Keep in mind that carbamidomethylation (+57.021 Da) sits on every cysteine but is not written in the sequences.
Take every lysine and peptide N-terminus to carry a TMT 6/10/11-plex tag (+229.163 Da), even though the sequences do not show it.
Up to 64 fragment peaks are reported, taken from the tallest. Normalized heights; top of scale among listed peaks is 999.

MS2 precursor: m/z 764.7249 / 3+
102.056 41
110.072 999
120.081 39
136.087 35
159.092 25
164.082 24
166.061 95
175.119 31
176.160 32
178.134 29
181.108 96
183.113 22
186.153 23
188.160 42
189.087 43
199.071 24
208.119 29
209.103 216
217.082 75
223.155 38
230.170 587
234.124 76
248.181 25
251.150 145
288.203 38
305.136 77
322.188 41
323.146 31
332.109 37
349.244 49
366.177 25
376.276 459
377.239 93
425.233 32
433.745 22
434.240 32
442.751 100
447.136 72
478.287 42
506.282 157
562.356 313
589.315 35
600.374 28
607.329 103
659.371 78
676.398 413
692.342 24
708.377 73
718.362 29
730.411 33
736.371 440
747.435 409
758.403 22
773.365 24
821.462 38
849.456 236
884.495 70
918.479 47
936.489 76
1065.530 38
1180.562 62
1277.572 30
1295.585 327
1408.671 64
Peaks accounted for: 376.276 [y1]; 562.356 [y2]; 676.398 [y3]; 747.435 [y4]; 884.495 [y5]; 442.751 [y5(2+)]; 377.239 [b1]; 506.282 [b2]; 607.329 [b3]; 736.371 [b4]; 849.456 [b5]; 936.489 [b6]; 1065.530 [b7]; 1180.562 [b8]; 1295.585 [b9]; 1408.671 [b10]; 773.365 [b11(2+)]; 659.371 [y3-17]; 730.411 [y4-17]; 434.240 [y5-17(2+)]; 589.315 [b3-18]; 718.362 [b4-18]; 918.479 [b6-18]; 1277.572 [b9-18]; 349.244 [a1]; 478.287 [a2]; 708.377 [a4]; 821.462 [a5]; 181.108 [internal HA-28]; 189.087 [internal SE-28]; 199.071 [internal SE-18]; 209.103 [internal HA]; 217.082 [internal SE]; 223.155 [internal IH-28]; 251.150 [internal IH]; 322.188 [internal IHA]; 323.146 [internal HAN]; 332.109 [internal SED]; 366.177 [internal DIH]; 447.136 [internal SEDD]; 102.056 [imm. E]; 110.072 [imm. H]; 120.081 [imm. F]; 159.092 [imm. W]; 230.170 [cleaved tag]
Candidate: FETEISEDDIHANWK
Conf.: very high
Not ruled out: none
PTMs: only the fixed ones | Precursor error: +2.3 ppm | Explained intensity: 90% | Cleavages seen: 14 of 14 | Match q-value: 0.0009 | From protein: Titin (Ttn, A2ASS6) | Protein positions: 13915-13929 | Organism: Mus musculus | Measured neutral mass: 2291.153 Da | Order taken from the database: none

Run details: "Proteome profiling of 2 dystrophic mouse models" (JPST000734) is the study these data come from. Species sampled: Mus musculus. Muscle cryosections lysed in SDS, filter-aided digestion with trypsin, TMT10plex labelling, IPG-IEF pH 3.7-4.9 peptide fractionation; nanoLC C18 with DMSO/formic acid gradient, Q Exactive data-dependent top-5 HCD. The sample: strain: C57BL/6 background; material: tibialis anterior muscle; health: mixed: healthy and Duchenne muscular dystrophy models; time: 80 weeks of age; multiplexed genotypes: wild type, mdx, mdx52 (3 mice each); fraction: IEF fraction 28. Digestion was done with trypsin. Mass spectrometer: Q Exactive. Fragmentation method: HCD.